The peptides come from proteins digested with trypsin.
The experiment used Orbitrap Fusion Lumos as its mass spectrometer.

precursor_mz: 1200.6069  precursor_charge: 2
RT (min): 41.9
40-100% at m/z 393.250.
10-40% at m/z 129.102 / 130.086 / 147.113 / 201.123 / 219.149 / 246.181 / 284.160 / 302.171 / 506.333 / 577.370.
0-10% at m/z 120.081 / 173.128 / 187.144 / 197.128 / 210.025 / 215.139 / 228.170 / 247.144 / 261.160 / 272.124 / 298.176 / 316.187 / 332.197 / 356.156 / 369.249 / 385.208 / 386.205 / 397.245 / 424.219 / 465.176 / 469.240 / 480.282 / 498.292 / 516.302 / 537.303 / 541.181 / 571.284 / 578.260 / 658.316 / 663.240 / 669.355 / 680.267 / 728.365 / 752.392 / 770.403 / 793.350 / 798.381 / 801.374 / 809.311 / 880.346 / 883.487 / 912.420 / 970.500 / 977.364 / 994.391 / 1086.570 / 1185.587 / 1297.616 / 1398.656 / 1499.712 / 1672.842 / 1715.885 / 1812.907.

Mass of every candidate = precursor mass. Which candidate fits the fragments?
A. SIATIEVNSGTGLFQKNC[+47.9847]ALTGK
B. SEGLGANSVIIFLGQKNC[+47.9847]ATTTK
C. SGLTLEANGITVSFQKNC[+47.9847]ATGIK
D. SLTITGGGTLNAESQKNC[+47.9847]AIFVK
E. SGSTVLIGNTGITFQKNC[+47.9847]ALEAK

SLTITGGGTLNAESQKNC[+47.9847]AIFVK, labeled D.

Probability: 90%
Assignments:
- y3, 393.25
- y4, 506.33
- y1, 147.11
- y2, 246.18
- b3-H2O, 284.16
- b3, 302.17
- y5, 577.37
- int FV-CO, 219.15
- b2, 201.12
- y1-H2O, 129.10
- y1-NH3, 130.09
- b4-H2O, 397.25
- a2, 173.13
- y8, 970.50
- int IF, 261.16
- int LT, 215.14
- int LT-CO, 187.14
- int FV, 247.14
- imm. F, 120.08
- int KNC[+47.9847]A, 465.18
- int TIT, 316.19
- y10, 1185.59
- b9-H2O, 770.40
- b5, 516.30
- int TIT-H2O, 298.18
- b10-H2O, 883.49
- y2-H2O, 228.17
- int LT-H2O, 197.13
- b5-H2O, 498.29
- y13, 1499.71
- int AIF, 332.20
- b8-H2O, 669.36
- b12, 1086.57
- y11-NH3, 1297.62
- b17, 1672.84
- b18(2+), 912.42
- int GTLN, 386.21
- y6, 728.37